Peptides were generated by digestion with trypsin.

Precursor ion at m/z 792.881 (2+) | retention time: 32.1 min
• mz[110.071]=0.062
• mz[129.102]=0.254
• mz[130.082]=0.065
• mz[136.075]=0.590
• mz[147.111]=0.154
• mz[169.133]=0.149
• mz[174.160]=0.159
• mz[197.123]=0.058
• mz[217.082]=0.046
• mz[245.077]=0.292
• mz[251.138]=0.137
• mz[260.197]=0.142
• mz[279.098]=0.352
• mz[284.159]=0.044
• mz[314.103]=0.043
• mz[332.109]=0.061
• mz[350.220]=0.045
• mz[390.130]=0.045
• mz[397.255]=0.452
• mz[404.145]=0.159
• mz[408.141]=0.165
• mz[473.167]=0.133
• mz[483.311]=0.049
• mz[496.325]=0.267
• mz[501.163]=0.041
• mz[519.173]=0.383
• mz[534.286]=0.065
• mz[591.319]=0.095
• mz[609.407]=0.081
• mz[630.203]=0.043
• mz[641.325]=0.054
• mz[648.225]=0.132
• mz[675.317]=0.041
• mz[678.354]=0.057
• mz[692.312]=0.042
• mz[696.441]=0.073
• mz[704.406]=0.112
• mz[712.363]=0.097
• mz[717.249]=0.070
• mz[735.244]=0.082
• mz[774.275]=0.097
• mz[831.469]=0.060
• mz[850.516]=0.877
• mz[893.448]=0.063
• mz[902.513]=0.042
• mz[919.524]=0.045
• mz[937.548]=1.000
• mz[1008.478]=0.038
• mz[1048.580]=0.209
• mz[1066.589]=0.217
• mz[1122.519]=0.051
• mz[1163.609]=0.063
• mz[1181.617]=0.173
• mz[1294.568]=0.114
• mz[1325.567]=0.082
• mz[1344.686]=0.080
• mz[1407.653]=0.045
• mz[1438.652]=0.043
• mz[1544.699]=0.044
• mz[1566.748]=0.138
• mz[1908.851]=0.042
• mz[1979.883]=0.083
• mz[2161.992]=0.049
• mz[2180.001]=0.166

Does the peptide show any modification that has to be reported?
Yes. Reportable: cyclisation to pyroglutamate on the N-terminus.

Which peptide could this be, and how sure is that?
- (pyro)-QEYDESGPSIVHLK, probability 99%

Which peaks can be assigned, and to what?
[(110.071, "Imm-H"), (129.102, "y1-H2O"), (136.075, "Imm-Y"), (147.111, "y1"), (217.082, "ES internal"), (245.077, "DE internal"), (260.197, "y2"), (279.098, "YD internal"), (332.109, "DES internal"), (350.220, "IVH internal"), (390.130, "EYD-H2O internal"), (397.255, "y3"), (404.145, "b3"), (408.141, "EYD internal"), (496.325, "y4"), (501.163, "b4-H2O"), (519.173, "b4"), (609.407, "y5"), (630.203, "b5-H2O"), (696.441, "y6"), (735.244, "b6"), (850.516, "y8"), (937.548, "y9"), (1048.580, "y10-H2O"), (1066.589, "y10"), (1163.609, "y11-H2O"), (1181.617, "y11"), (1325.567, "b12"), (1344.686, "y12"), (1438.652, "b13")]

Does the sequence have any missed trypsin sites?
No.

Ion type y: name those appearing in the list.
y1, y2, y3, y4, y5, y6, y8, y9, y10, y11 and y12.